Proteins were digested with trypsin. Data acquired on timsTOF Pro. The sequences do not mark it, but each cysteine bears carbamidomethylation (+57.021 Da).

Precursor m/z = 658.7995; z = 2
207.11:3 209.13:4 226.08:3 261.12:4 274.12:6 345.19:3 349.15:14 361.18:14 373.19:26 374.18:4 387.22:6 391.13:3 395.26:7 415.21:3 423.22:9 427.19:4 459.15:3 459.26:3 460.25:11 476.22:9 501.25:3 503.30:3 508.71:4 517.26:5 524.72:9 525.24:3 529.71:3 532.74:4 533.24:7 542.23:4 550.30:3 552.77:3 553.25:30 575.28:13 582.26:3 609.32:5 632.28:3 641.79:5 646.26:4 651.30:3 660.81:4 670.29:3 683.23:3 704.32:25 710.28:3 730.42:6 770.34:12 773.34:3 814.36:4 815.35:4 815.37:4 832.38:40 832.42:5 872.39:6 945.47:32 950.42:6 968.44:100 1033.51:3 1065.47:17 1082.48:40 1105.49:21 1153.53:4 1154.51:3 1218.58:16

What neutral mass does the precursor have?
Result 1315.584 Da; calc: (m/z − 1.00728) × 2.

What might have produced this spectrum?
YANPTTDMFEK (99%)

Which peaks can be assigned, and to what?
a2 (207.11); b3 (349.15); y3 (423.22); y9-H2O++ (532.74); y9-NH3++ (533.24); y6 (770.34); y8-H2O (950.42); y8 (968.44); y9-NH3 (1065.47); y9 (1082.48); y10 (1153.53)
Another precursor seems to contribute: VLCLQEDVADR, 2+, precursor 659.33. Ions: y3 (361.18); b3 (373.19); y4 (460.25); y5 (575.28); y6 (704.32); y7 (832.38); y8 (945.47); y9 (1105.49); y10 (1218.58)